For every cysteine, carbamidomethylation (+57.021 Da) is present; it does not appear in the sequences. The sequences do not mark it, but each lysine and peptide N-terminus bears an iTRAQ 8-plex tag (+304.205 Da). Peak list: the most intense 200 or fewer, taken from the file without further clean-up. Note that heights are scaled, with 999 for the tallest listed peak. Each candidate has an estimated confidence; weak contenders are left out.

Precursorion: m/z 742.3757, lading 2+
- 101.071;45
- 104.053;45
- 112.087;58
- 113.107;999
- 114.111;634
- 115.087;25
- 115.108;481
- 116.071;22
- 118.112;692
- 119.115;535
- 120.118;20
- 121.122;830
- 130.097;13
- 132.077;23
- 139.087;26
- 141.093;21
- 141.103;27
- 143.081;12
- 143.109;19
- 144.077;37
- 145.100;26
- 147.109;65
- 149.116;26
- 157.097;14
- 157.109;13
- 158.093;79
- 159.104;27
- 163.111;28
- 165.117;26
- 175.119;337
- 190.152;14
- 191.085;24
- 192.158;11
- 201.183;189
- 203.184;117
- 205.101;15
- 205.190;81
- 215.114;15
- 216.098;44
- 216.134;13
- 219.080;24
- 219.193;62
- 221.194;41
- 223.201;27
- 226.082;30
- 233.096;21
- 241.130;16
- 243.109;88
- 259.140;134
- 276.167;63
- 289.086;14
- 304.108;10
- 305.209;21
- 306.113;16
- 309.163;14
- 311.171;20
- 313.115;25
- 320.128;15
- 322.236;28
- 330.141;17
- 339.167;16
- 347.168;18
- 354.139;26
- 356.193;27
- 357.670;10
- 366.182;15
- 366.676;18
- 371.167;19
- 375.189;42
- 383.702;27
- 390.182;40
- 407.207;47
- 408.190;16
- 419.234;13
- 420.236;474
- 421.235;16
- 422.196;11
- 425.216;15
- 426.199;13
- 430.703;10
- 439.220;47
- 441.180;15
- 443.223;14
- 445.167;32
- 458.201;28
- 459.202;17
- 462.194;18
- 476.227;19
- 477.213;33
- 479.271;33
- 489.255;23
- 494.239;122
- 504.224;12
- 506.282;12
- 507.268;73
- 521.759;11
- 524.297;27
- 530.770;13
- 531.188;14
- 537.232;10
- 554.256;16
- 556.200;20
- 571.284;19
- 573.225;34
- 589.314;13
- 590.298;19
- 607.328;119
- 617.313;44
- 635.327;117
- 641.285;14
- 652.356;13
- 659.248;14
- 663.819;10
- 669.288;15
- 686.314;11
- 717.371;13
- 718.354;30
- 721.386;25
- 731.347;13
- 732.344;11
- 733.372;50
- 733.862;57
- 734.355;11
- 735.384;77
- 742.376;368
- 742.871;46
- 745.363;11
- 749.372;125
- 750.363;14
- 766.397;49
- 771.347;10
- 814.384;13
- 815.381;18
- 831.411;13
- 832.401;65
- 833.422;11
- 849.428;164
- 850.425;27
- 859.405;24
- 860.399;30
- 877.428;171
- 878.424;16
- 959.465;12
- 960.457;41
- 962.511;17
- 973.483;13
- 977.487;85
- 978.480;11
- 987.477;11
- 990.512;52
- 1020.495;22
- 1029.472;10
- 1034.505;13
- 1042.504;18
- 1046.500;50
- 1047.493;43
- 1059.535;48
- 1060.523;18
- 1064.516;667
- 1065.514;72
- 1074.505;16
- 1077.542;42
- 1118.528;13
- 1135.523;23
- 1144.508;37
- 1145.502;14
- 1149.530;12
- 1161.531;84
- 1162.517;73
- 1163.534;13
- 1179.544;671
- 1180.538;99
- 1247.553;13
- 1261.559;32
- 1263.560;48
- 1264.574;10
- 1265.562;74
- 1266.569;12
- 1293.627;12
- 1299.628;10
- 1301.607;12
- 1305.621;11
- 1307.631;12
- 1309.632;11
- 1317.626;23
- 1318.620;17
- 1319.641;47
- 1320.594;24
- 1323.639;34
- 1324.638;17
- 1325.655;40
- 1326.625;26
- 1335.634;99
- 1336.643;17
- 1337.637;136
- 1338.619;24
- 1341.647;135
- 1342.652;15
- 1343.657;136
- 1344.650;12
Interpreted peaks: 175.119 y1 | 276.167 y2 | 407.207 y3 | 494.239 y4 | 607.328 y5 | 735.384 y6 | 849.428 y7 | 425.216 y7^2 | 977.487 y8 | 1064.516 y9 | 420.236 b1 | 507.268 b2 | 635.327 b3 | 749.372 b4 | 877.428 b5 | 990.512 b6 | 1077.542 b7 | 1309.632 b9 | 157.109 y1-H2O | 158.093 y1-NH3 | 259.140 y2-NH3 | 390.182 y3-NH3 | 476.227 y4-H2O | 477.213 y4-NH3 | 589.314 y5-H2O | 590.298 y5-NH3 | 717.371 y6-H2O | 718.354 y6-NH3 | 831.411 y7-H2O | 832.401 y7-NH3 | 959.465 y8-H2O | 960.457 y8-NH3 | 1046.500 y9-H2O | 489.255 b2-H2O | 617.313 b3-H2O | 859.405 b5-H2O | 860.399 b5-NH3 | 973.483 b6-NH3 | 1059.535 b7-H2O | 1060.523 b7-NH3 | 479.271 a2 | 733.372 precursor-H2O^2 | 733.862 precursor-NH3^2 | 742.376 precursor^2 | 191.085 SM-CO internal | 205.101 MT-CO internal | 215.114 QN-CO internal | 216.098 SQ internal | 219.080 SM internal | 233.096 MT internal | 243.109 QN internal | 320.128 SMT internal | 330.141 SQN internal | 356.193 NQL internal | 371.167 QNQ internal | 443.223 NQLS internal | 458.201 SQNQ internal | 101.071 imm. Q | 104.053 imm. M | 112.087 imm. R-NH3 | 113.107 reporter ion | 114.111 reporter ion | 115.108 reporter ion | 118.112 reporter ion | 119.115 reporter ion | 120.118 reporter ion | 121.122 reporter ion | 459.202 SQNQ internal iso1 | 850.425 y7 iso1 | 878.424 b5 iso1 | 1065.514 y9 iso1
Best hit: DSQNQLSMTR
P(correct): 99%
Theoretical neutral mass: 1482.7403 Da | Precursor error: -2.4 ppm | Protein match: Angiotensinogen (AGT, A0A452E545) | Residues: 315-324 | Observed mass: 1482.737 Da | Residues whose order the peaks leave open: none

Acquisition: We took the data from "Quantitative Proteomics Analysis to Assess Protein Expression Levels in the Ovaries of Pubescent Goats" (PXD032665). Organism(s): Capra hircus. Experimental condition: strain: Anhui white goat; material: ovary; itraq mix: prepubertal and pubertal ovaries. Protein digestion was performed with trypsin. Mass spectrometer used: Q Exactive HF.